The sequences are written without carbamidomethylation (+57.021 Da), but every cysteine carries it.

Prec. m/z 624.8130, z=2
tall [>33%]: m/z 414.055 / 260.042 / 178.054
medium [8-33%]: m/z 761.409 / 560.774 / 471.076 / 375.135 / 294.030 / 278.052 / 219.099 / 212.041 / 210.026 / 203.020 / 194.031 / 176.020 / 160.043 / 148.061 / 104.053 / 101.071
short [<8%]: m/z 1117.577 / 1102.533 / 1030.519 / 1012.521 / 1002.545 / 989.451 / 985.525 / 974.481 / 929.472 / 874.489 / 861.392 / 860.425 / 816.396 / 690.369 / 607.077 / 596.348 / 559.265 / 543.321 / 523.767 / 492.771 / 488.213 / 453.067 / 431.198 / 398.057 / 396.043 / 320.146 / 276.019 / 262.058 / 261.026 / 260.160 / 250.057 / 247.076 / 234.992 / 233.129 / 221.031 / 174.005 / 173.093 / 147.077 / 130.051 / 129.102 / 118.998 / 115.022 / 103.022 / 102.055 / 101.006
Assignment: MDQLAKELTAE 0.99
Formula: C52H89N13O20S
Error: +3.8 ppm
Matched intensity: 21%
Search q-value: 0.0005
Organism: Homo sapiens
Order not shown by the fragments: K6-E7
Fragment assignments: 148.061 [y1], 219.099 [y2], 320.146 [y3], 690.369 [y6], 761.409 [y7], 874.489 [y8], 1002.545 [y9], 1117.577 [y10], 247.076 [b2], 375.135 [b3], 488.213 [b4], 559.265 [b5], 816.396 [b7], 929.472 [b8], 1030.519 [b9], 130.051 [y1-H2O], 985.525 [y9-NH3], 492.771 [y9-H2O^2], 1012.521 [b9-H2O], 101.071 [imm(Q)], 102.055 [imm(E)], 104.053 [imm(M)]

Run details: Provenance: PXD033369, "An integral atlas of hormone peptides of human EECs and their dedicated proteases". Sample origin: Homo sapiens. Lysates: urea lysis, methanol/chloroform peptide extraction; supernatants acidified. Reduction/alkylation, Oasis HLB SPE. Nano-LC C18 (Poroshell 50 cm), 95 min gradient, Orbitrap Exploris 480 DDA, stepped HCD. Experimental condition: genotype: PCSK2 knockout. Protein cleavage by trypsin. Data were collected on Orbitrap Exploris 480.